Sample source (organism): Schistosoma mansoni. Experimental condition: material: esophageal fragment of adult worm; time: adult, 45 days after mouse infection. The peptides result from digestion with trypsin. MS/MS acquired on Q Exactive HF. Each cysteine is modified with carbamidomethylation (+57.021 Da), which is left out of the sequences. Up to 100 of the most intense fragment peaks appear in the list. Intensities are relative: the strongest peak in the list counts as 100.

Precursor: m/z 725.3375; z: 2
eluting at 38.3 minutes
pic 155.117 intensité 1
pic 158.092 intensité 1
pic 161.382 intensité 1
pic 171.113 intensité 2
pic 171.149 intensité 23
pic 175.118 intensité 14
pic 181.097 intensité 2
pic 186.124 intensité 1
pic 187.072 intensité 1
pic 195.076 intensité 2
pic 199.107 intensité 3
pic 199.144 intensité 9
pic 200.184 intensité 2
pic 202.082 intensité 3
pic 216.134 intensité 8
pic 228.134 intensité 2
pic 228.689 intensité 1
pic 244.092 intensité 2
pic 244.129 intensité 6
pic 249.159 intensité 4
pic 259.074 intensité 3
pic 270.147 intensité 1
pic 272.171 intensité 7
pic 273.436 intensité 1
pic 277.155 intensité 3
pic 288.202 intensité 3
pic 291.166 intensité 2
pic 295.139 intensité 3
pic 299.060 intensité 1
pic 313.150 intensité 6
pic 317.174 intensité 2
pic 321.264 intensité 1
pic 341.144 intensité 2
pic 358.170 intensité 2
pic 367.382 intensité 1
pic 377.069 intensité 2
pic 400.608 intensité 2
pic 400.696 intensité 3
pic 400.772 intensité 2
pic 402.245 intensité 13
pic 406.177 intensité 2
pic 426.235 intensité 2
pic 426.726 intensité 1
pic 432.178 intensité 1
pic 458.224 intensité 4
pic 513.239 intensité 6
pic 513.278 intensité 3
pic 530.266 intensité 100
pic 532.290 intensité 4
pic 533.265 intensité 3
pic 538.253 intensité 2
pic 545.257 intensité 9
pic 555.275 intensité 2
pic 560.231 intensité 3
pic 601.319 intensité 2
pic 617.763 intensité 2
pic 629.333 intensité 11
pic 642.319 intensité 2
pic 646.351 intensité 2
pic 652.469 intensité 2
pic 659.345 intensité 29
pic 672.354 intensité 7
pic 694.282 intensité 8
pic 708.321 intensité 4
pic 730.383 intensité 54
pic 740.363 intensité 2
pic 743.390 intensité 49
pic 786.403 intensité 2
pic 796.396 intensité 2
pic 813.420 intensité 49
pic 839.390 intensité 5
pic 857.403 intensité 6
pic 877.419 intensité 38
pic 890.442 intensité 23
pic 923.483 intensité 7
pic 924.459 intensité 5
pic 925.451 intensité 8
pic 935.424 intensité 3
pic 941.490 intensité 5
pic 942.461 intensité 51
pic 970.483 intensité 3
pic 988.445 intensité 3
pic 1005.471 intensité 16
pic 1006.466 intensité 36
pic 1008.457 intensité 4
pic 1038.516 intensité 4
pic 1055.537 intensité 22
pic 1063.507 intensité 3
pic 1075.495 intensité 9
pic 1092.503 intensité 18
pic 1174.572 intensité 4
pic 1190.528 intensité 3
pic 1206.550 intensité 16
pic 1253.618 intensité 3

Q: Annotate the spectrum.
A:
175.118,y1
530.266,y5
629.333,y6
890.442,y8
1005.471,y9
1092.503,y10
1206.550,y11
244.129,b3
358.170,b4
560.231,b6
158.092,y1-NH3
513.239,y5-NH3
988.445,y9-NH3
341.144,b4-NH3
216.134,a3

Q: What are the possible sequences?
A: SGVNSDFNVPGNSR
ID confidence: 99%
Probably mixed in: VVSKEEAPTNLEM[Oxidation]AQENLR, 3+, precursor 725.36. Ions: b2 199.144, y2 288.202, y3 402.245, y5 659.345, b6 672.354, y6 730.383, b7 743.390, y7 877.419, b9 941.490, b10 1055.537